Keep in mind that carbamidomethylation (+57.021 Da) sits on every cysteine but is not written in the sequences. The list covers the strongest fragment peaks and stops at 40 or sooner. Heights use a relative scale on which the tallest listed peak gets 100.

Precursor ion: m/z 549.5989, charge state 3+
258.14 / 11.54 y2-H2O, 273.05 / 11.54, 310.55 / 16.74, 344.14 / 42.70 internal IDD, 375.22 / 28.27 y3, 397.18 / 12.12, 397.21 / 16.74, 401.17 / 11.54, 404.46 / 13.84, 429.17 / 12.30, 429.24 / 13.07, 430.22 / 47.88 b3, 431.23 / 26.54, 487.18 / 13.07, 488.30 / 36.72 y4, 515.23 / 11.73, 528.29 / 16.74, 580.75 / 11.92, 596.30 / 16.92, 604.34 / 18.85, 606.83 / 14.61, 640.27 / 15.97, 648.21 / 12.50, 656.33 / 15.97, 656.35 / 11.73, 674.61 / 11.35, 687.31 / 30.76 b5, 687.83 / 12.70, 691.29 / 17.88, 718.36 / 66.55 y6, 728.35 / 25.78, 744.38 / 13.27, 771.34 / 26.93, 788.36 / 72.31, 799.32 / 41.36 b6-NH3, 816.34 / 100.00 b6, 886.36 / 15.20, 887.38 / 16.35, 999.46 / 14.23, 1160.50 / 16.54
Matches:
  CLRPCEIDDIVEK [very high]
Modified residues: only the fixed ones
Intensity explained: 43%
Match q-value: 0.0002
Neutral mass: 1645.775 Da
Order not fixed by the main ion series: C1-R3, P4-C5, V11-K13

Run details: The proteins had been digested by trypsin. Instrument: timsTOF Pro.